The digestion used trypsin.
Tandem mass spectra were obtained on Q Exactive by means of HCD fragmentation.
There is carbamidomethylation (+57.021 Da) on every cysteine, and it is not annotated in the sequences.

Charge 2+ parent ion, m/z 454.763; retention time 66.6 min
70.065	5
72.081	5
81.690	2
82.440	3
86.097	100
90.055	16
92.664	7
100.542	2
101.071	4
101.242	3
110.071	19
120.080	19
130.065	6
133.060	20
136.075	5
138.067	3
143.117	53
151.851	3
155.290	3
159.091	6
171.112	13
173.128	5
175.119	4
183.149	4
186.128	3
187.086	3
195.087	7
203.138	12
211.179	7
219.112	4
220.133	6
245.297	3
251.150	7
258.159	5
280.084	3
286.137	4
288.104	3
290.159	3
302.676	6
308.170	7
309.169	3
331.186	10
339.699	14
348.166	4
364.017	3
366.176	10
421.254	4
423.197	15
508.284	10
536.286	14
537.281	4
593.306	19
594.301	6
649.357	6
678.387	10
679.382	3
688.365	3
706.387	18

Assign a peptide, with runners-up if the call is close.
GLDLHGLLA
Estimated confidence: fairly high, 95%

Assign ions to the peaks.
90.06 -> y1; 203.14 -> y2; 171.11 -> b2; 286.14 -> b3; 536.29 -> b5; 593.31 -> b6; 706.39 -> b7; 143.12 -> a2; 508.28 -> a5; 195.09 -> internal HG; 251.15 -> internal LH; 308.17 -> internal LHG; 366.18 -> internal DLH; 421.25 -> internal LHGL; 423.20 -> internal DLHG; 86.10 -> imm. L/I; 110.07 -> imm. H